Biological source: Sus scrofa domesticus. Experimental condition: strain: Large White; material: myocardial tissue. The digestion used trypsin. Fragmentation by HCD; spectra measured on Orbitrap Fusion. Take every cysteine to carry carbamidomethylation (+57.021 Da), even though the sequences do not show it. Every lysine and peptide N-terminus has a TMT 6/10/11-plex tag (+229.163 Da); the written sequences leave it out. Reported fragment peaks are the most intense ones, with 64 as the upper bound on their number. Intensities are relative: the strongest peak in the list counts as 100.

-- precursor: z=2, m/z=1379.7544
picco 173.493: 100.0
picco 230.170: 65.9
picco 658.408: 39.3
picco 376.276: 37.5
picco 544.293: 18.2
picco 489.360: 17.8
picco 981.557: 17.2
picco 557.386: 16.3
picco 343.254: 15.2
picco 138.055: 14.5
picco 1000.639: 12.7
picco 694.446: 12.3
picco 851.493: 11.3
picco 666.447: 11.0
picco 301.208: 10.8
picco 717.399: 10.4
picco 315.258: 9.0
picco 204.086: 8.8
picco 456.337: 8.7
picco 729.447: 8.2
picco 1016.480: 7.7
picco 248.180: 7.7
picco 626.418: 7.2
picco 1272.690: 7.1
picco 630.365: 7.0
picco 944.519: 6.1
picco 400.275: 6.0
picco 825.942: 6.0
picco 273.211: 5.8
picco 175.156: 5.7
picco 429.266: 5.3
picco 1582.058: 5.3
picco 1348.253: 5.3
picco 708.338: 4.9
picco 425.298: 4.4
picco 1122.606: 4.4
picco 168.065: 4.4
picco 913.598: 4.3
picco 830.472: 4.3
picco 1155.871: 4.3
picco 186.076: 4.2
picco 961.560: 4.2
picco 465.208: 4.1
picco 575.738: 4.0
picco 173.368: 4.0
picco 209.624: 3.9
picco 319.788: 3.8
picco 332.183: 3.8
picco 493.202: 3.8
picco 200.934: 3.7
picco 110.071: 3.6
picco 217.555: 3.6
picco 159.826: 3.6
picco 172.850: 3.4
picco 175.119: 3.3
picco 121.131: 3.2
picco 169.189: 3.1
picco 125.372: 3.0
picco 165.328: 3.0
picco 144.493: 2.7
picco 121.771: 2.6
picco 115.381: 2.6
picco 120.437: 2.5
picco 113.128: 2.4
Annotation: 376.276 is y1+, 658.408 is y4+, 729.447 is y5+, 301.208 is b1+, 400.275 is b2+, 630.365 is b4+, 717.399 is b5+, 830.472 is b6+, 944.519 is b7+, 273.211 is a1+, 230.170 is whole tag
Assignment: AVTESINQLITLCTQQAPGQK
ID confidence: probable, 90%
Other contenders: none
Mods: only the fixed ones; Elemental formula: C113[13C]8H206N30[15N]2O38S; Calculated mass: 2757.5101 Da; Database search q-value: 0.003; Measured neutral mass: 2757.494 Da; Residues whose order the peaks leave open: T3-E4, Q8-Q16, P18-Q20